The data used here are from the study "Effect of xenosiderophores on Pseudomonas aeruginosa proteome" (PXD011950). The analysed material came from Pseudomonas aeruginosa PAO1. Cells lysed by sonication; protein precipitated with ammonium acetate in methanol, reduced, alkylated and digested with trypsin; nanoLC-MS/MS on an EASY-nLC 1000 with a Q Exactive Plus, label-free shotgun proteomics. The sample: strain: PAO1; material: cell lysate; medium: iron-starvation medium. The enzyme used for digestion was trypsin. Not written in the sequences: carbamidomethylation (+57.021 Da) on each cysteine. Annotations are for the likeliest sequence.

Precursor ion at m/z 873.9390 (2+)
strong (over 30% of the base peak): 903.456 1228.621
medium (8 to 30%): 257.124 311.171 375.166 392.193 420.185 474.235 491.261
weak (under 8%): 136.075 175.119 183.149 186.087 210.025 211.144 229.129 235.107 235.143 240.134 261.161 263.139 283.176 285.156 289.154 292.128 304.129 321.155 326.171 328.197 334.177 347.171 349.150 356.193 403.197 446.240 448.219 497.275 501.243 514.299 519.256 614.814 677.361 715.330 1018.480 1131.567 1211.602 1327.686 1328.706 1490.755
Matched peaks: 136.075 imm(Y), 175.119 y1, 183.149 int PL-28, 186.087 b3, 211.144 int PL, 229.129 a4, 235.107 int AY, 235.143 int YV-28, 257.124 b4, 263.139 int YV, 292.128 int GAY, 326.171 int PLD, 334.177 int AYV, 349.150 int GGAY, 392.193 a5, 420.185 b5, 491.261 a6, 497.275 y4-17, 501.243 b6-18, 514.299 y4, 519.256 b6, 614.814 y10^2, 677.361 y5, 715.330 int PLDPEY, 903.456 y7, 1018.480 y8, 1131.567 y9, 1211.602 y10-17, 1228.621 y10, 1327.686 y11, 1490.755 y12
Leading candidate: AGGAYVPLDPEYPLER
Confidence: firm
Molecular formula: C80H119N19O25
Mass error: +0.6 ppm
Explained intensity: 83%
Bond coverage: 10 of 15
From protein: PvdL (pvdL, Q9I157)
Protein's organism: Pseudomonas aeruginosa
Residues the ladder does not order: A1-G3, P10-E11, P13-E15